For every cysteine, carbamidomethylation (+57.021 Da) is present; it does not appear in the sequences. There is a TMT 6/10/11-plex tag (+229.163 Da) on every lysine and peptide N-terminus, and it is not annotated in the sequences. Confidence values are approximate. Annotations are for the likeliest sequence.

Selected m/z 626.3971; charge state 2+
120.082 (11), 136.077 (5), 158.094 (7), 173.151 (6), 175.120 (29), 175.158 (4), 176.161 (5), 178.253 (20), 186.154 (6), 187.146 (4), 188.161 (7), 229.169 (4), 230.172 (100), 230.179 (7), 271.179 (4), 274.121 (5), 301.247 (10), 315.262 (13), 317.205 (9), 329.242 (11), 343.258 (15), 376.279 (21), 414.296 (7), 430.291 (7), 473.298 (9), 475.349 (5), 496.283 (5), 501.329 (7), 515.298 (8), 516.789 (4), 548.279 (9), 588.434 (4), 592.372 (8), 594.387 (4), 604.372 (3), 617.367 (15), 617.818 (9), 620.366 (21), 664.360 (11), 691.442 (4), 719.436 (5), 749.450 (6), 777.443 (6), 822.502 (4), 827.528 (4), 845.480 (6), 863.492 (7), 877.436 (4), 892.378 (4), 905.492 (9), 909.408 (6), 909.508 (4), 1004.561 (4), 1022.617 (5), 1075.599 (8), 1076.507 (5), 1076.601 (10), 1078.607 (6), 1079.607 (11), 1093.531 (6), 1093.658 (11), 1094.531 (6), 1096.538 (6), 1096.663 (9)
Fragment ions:
- whole tag, 230.172
- b1, 317.205
- y1, 376.279
- b2, 430.291
- y2, 475.349
- b3, 501.329
- y3, 588.434
- b4, 664.360
- a5, 749.450
- b5, 777.443
- y5, 822.502
ID: SLAM[Dioxidation]IVK [40%]
Precursor neutral mass: 1250.780 Da

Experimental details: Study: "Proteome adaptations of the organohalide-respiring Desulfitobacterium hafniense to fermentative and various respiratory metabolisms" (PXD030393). The sample material stems from Desulfitobacterium hafniense DCB-2. The sample: strain: DCB-2; material: cells; extract: OFF-Gel peptide fraction; fraction: 12. The proteins underwent trypsin digestion. Fragmentation was carried out by HCD, with Orbitrap Fusion Lumos as the instrument.